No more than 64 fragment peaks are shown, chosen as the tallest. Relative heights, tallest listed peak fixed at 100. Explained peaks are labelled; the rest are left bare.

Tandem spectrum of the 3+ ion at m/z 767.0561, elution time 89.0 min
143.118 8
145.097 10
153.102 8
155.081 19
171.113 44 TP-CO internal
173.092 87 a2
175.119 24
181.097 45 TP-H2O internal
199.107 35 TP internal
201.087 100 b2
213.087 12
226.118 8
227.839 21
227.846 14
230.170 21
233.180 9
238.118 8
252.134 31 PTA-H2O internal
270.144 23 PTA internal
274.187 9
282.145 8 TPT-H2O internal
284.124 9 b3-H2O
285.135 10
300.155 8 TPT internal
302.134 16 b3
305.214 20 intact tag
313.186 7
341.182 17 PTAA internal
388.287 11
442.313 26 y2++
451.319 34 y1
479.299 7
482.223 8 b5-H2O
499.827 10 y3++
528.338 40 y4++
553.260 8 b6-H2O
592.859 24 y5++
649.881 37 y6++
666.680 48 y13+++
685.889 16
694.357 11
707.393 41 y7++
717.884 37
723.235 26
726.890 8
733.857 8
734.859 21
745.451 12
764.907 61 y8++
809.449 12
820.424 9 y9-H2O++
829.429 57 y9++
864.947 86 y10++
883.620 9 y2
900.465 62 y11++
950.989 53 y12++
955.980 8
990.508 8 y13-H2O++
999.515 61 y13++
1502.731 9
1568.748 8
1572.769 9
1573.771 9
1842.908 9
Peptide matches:
1) AETPTAAEDDNEGDK[+304.2071]K[+304.2071] (99%)
PTMs: a TMTpro tag on K15 and a TMTpro tag on K16 | Formula: C83[13C]14H157N21[15N]4O38 | Precursor mass error: -0.3 ppm | Intensity explained: 73% | Protein: Eukaryotic translation initiation factor 5B (EIF5B, O60841) | Position in protein: 299-314 | Observed mass: 2298.146 Da

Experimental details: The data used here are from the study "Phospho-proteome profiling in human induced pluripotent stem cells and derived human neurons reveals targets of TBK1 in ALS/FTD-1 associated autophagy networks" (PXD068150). The biological source of the sample is Homo sapiens. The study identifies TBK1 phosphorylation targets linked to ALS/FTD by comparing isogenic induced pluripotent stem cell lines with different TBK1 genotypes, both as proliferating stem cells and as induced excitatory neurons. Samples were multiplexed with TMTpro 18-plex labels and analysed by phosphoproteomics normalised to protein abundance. Experimental condition: method: TMTpro 18-plex, Orbitrap HCD MS2. Cleaved with trypsin. Frag. method: HCD.